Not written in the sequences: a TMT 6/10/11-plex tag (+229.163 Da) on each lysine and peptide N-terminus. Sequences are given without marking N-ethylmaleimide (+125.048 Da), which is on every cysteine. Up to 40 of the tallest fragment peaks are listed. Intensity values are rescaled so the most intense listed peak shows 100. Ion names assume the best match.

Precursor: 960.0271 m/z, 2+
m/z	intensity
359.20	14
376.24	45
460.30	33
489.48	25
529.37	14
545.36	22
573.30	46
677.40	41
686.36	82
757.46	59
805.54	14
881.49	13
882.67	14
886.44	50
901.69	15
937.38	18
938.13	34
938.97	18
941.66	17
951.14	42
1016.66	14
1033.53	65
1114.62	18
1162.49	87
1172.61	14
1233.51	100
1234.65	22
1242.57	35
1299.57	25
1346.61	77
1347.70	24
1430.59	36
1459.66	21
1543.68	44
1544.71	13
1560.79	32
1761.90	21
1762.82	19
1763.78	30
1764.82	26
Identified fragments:
359.20: b1
376.24: y1
460.30: b2
489.48: y2
545.36: a3
573.30: b3
677.40: y4
686.36: b4
757.46: b5
805.54: y5
886.44: b6
951.14: parent-H2O^2
1033.53: y6
1114.62: b7
1162.49: y7
1233.51: y8
1234.65: y8 M+1
1242.57: b8
1299.57: b9
1346.61: y9
1347.70: y9 M+1
1430.59: b10
1459.66: y10
1543.68: b11
1544.71: b11 M+1
1560.79: y11
Proposed sequence: ETILAECQGMIK
Chance of being right: 99%
PTMs: only the fixed ones; Formula: C78[13C]8H145N17[15N]2O25S2; Precursor mass error: +4.5 ppm; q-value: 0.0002; Stretches of unproven order: none

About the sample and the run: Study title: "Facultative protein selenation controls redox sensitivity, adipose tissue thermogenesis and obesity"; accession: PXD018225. The sample is from Mus musculus. Digestion enzyme: trypsin. Instrument: LTQ Orbitrap Velos, CID. Fragments were measured at unit resolution, so match them within 0.5 m/z.